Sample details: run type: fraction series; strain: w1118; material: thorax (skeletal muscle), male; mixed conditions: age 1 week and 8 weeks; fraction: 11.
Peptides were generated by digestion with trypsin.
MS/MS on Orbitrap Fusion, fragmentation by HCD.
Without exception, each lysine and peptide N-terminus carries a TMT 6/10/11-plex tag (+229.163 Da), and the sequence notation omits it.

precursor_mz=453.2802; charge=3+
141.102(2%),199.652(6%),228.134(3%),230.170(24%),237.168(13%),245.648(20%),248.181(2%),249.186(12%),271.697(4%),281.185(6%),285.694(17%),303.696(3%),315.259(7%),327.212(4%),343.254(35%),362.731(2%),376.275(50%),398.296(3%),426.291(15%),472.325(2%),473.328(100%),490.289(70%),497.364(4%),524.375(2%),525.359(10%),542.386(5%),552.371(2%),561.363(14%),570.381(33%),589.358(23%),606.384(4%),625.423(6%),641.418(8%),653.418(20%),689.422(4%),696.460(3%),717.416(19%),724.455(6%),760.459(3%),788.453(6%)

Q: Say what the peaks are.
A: 376.275 -> y1, 473.328 -> y2, 237.168 -> y2²⁺, 570.381 -> y3, 285.694 -> y3²⁺, 641.418 -> y4, 343.254 -> b1, 490.289 -> b2, 589.358 -> b3, 717.416 -> b4, 788.453 -> b5, 552.371 -> y3-H2O, 426.291 -> b2-CH4SO, 525.359 -> b3-CH4SO, 653.418 -> b4-CH4SO, 724.455 -> b5-CH4SO, 315.259 -> a1, 561.363 -> a3, 689.422 -> a4, 760.459 -> a5, 228.134 -> internal VQ, 230.170 -> cleaved tag

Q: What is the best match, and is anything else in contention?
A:
1. LM(+15.99)VQAPPK (prob. 0.99)

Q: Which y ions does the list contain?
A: y1, y2, y3 and y4.

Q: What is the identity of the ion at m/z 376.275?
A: The ion at m/z 376.275 is y1, corresponding to the last residue (K), charge 1+.